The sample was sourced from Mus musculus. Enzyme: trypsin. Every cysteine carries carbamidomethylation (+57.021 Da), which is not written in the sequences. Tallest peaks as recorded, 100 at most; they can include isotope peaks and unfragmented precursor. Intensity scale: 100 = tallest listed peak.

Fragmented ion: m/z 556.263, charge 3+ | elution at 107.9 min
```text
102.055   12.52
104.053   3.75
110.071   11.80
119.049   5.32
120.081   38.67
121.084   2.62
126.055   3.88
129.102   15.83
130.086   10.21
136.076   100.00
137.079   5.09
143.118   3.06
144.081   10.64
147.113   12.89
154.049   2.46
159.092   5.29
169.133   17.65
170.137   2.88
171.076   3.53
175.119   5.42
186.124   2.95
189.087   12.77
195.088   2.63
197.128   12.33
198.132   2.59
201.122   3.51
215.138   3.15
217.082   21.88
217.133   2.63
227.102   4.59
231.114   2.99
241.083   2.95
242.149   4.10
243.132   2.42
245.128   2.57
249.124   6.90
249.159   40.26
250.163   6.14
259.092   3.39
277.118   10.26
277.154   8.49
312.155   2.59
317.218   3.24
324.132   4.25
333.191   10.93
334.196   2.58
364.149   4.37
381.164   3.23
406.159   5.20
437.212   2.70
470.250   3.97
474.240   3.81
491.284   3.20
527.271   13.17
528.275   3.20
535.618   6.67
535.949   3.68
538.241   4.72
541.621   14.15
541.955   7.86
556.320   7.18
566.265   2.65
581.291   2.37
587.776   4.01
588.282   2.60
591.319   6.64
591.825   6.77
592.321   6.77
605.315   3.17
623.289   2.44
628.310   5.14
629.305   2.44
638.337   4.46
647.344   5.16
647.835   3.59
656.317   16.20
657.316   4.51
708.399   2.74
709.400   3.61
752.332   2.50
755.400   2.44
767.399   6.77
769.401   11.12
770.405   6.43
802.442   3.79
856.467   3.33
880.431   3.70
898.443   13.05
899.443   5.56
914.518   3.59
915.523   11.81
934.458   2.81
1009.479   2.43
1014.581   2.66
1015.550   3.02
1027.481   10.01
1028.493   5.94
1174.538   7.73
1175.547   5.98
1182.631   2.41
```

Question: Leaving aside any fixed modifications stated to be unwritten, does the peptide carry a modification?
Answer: No reportable modification.

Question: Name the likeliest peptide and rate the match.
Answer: YLSEFEEIEGHWK 99%

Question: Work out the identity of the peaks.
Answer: [(102.055, "immonium E"), (110.071, "immonium H"), (120.081, "immonium F"), (121.084, "immonium F 13C"), (129.102, "y1-H2O"), (130.086, "y1-NH3"), (136.076, "immonium Y"), (137.079, "immonium Y 13C"), (147.113, "y1"), (159.092, "immonium W"), (189.087, "int(SE-CO)"), (195.088, "int(GH)"), (201.122, "int(LS)"), (215.138, "int(EI-CO)"), (217.082, "int(SE)"), (241.083, "int(EE-H2O)"), (243.132, "int(EI)"), (249.124, "int(EF-CO)"), (249.159, "a2"), (250.163, "a2 13C"), (259.092, "int(EE)"), (277.118, "int(EF)"), (277.154, "b2"), (324.132, "int(EGH)"), (333.191, "y2"), (334.196, "y2 13C"), (364.149, "int(SEF)"), (381.164, "int(GHW)"), (406.159, "int(EFE)"), (437.212, "int(IEGH)"), (470.250, "y3"), (527.271, "y4"), (528.275, "y4 13C"), (587.776, "y9++"), (588.282, "y9++ 13C"), (656.317, "y5"), (657.316, "y5 13C"), (769.401, "y6"), (770.405, "y6 13C"), (880.431, "y7-H2O"), (898.443, "y7"), (899.443, "y7 13C"), (1009.479, "y8-H2O"), (1027.481, "y8"), (1028.493, "y8 13C"), (1174.538, "y9"), (1175.547, "y9 13C")]

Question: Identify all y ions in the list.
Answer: y1, y2, y3, y4, y5, y6, y7, y8 and y9.